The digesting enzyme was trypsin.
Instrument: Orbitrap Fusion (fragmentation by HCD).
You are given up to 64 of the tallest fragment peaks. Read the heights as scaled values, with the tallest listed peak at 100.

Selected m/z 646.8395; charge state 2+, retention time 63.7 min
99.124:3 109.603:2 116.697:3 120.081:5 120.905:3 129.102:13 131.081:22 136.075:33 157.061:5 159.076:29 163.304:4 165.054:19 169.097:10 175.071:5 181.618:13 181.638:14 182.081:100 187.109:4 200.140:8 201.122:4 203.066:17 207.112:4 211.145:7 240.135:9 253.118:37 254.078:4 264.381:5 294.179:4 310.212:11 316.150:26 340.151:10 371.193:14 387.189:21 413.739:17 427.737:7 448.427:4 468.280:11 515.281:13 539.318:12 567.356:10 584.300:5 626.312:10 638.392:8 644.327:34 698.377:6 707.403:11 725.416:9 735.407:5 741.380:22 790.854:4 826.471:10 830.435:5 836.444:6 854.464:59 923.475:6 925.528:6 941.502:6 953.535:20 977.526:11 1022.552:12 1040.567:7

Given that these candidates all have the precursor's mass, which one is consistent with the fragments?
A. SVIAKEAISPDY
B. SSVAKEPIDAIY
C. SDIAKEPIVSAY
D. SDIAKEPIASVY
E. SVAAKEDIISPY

The answer is C. Series b and y, matched ions: 2 for A, 2 for B, 15 for C, 11 for D and 2 for E.

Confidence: 0.99
Fragment annotation: 131.081 int SA-28, 136.075 imm. Y, 159.076 int SA, 169.097 int VS-18, 175.071 a2, 182.081 y1, 187.109 int VS, 200.140 int AK, 203.066 b2, 211.145 int PI, 253.118 y2, 310.212 int PIV, 316.150 b3, 340.151 y3, 371.193 b7^2, 387.189 b4, 427.737 b8^2, 468.280 int KEPI, 515.281 b5, 626.312 b6-18, 644.327 b6, 741.380 b7, 826.471 a8, 836.444 b8-18, 854.464 b8, 953.535 b9, 977.526 y9, 1022.552 b10-18, 1040.567 b10